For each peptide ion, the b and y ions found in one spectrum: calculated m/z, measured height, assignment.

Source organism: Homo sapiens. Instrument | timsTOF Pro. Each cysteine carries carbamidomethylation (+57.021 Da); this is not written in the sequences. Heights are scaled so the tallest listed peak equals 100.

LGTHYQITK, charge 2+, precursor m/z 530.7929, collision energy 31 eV
248.160	30	y2
361.245	39	y3
409.219	67	b4
489.303	47	y4
572.283	19	b5
652.366	100	y5
700.341	77	b6
789.425	36	y6
813.425	41	b7
890.473	23	y7
914.473	26	b8
947.495	18	y8

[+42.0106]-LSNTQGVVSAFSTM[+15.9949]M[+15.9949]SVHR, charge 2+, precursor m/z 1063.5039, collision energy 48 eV
243.134	78	b2
312.178	61	y2
357.177	10	b3
411.246	65	y3
458.225	24	b4
498.278	28	y4
586.283	83	b5
643.305	100	b6
645.314	45	y5
742.373	92	b7
792.349	62	y6
841.441	63	b8
893.397	37	y7
928.473	56	b9
980.429	46	y8
999.511	62	b10
1127.497	61	y9
1146.579	47	b11
1198.534	58	y10
1285.566	56	y11
1384.635	72	y12
1540.725	69	y14
1668.783	41	y15

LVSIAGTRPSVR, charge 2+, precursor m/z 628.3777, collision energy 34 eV
300.192	70	b3
361.219	62	y3
458.272	100	y4
484.313	74	b5
715.421	11	y6
772.442	45	y7
798.483	58	b8
843.480	30	y8
982.568	30	b10
1043.596	35	y10

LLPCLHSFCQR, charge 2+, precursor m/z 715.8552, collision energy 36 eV
227.175	64	b2
303.178	75	y2
463.208	51	y3
484.259	44	b4
597.343	85	b5
610.277	83	y4
697.309	72	y5
734.402	35	b6
821.434	45	b7
834.368	50	y6
947.452	100	y7
968.502	38	b8
1107.482	38	y8
1204.535	37	y9
1256.591	48	b10

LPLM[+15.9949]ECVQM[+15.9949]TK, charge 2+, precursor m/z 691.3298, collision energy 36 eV
248.160	95	y2
324.228	78	b3
471.264	20	b4
523.254	8	y4
600.306	32	b5
622.323	100	y5
760.337	27	b6
782.354	8	y6
859.405	36	b7
911.396	22	y7
987.464	8	b8
1058.432	18	y8
1171.516	30	y9

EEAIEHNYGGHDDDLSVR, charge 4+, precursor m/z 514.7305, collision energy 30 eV
259.092	69	b2
274.187	6	y2
361.219	35	y3
474.303	100	y4
507.236	23	y9++
535.747	30	y10++
589.330	6	y5
674.300	55	y12++
704.357	38	y6
819.384	70	y7
956.443	20	y8
1013.465	13	y9
1070.486	40	y10
1233.549	36	y11
1347.592	15	y12

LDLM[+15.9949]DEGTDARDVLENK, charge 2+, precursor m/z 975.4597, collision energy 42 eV
390.198	36	y3
503.282	26	y4
602.351	19	y5
604.265	100	b5
717.378	36	y6
891.376	61	b8
944.516	39	y8
1059.543	46	y9
1447.637	54	b13

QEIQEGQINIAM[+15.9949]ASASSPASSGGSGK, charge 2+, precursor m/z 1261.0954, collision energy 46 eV
405.209	98	y5
492.241	86	y6
579.273	56	y7
628.294	48	b5
685.315	26	b6
747.363	100	y9
921.427	44	y11
926.458	88	b8
992.464	46	y12
1153.585	94	b10
1368.606	42	y16

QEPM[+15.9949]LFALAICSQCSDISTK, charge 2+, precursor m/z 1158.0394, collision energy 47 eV
248.160	100	y2
335.193	99	y3
448.277	51	y4
502.197	68	b4
563.304	92	y5
615.281	64	b5
762.349	95	b6
810.366	79	y7
833.386	51	b7
938.425	14	y8
946.470	43	b8
1025.457	64	y9
1130.591	64	b10
1185.487	61	y10
1298.572	32	y11
1369.609	51	y12
1553.730	14	y14

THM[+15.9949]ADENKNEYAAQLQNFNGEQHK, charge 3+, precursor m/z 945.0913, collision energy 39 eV
239.114	65	b2
284.172	74	y2
386.149	37	b3
457.186	49	b4
529.222	59	b9++
551.257	92	y9++
572.213	61	b5
598.294	23	y5
707.347	72	y12++
710.794	41	b12++
712.337	25	y6
810.341	43	b14++
859.406	57	y7
866.883	92	b15++
943.394	51	b8
945.940	100	y16++
973.449	54	y8
1009.988	47	y17++
1101.507	24	y9
1189.044	27	y20++
1214.591	45	y10
1224.562	27	y21++
1275.551	47	b22++
1298.080	46	y22++
1349.543	15	b11
1413.687	23	y12

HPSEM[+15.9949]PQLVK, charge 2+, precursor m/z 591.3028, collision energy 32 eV
235.119	71	b2
359.265	100	y3
451.194	58	b4
584.377	33	y5
598.229	41	b5
823.340	63	b7
860.455	66	y7
936.424	39	b8
947.487	26	y8
1035.493	21	b9
1044.539	14	y9

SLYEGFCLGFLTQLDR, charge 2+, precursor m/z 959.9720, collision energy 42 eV
403.230	98	y3
531.289	61	y4
632.336	98	y5
697.319	23	b6
745.420	52	y6
892.489	50	y7
949.510	100	y8
970.434	25	b8
1062.594	32	y9
1174.524	48	b10
1222.625	55	y10

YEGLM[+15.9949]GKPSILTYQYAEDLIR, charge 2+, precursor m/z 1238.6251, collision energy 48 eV
350.135	100	b3
401.287	68	y3
516.314	58	y4
610.254	52	b5
645.357	56	y5
667.276	74	b6
795.371	57	b7
1007.516	17	y8
1092.539	53	b10

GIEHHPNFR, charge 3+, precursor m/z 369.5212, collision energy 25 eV
322.187	21	y2
335.675	36	y5++
393.188	29	b7++
404.204	20	y6++
436.230	19	y3
468.725	39	y7++
533.283	100	y4
574.273	11	b5
670.342	35	y5
671.326	22	b6